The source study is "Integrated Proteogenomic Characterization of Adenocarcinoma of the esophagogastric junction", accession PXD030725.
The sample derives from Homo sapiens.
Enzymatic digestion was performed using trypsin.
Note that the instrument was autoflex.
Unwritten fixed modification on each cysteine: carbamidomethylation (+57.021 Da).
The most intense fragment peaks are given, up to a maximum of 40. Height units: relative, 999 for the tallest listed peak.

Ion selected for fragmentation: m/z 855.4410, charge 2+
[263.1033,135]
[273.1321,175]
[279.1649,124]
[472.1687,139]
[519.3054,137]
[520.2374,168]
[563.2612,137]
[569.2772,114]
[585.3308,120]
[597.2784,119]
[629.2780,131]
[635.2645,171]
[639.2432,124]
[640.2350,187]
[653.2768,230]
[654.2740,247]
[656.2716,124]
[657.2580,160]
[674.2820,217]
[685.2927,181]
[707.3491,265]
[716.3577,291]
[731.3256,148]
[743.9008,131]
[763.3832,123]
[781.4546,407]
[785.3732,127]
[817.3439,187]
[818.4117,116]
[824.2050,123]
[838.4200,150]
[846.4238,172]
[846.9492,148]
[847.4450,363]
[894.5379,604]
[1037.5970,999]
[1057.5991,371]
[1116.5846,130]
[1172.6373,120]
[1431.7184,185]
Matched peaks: 279.1649 is y2 +FL, 653.2768 is y6, 585.3308 is b5, 781.4546 is b7 +PV, 894.5379 is b8 +I, 1057.5991 is b9 +Y, 1172.6373 is b10 +D, 1431.7184 is b13 +GSD, 716.3577 is b13^2, 520.2374 is y5-18, 635.2645 is y6-18, 707.3491 is b13-18^2, 846.4238 is precursor-18^2
Rank 1: LTVDRPVIYDGSDFL
Estimated confidence: 90%
Modifications: none
Mass error: +0.1 ppm
Intensity explained: 39%
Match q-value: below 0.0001
Source protein: FYVE and coiled-coil domain-containing protein 1 (FYCO1, Q9BQS8)
Species: Homo sapiens
Observed mass: 1708.867 Da
Order taken from the database: L1-R5, P6-V7, G11-D13, F14-L15